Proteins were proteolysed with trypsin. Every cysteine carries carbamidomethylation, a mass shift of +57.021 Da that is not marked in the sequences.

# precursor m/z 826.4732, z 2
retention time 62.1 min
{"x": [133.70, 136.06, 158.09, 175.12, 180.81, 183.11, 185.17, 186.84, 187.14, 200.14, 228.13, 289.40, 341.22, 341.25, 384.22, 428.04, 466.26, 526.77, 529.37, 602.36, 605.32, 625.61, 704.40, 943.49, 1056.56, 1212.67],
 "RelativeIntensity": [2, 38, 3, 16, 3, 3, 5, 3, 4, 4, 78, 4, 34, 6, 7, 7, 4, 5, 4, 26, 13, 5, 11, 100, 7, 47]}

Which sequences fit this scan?
1) INLVGVIPEDQSVLR	0.99

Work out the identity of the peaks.
175.12,y1+
602.36,y5+
943.49,y8+
1056.56,y9+
1212.67,y11+
228.13,b2+
341.22,b3+
158.09,y1-NH3+
704.40,y13-NH3++
200.14,a2+
384.22,int NLVG

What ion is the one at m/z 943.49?
Assignment for m/z 943.49: y8+, i.e. the last 8 residues (PEDQSVLR), charge 1+.

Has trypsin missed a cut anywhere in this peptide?
None were missed.

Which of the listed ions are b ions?
b2 and b3.

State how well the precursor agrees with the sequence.
The calculated value is m/z 826.4725, and the resulting error is +0.8 ppm.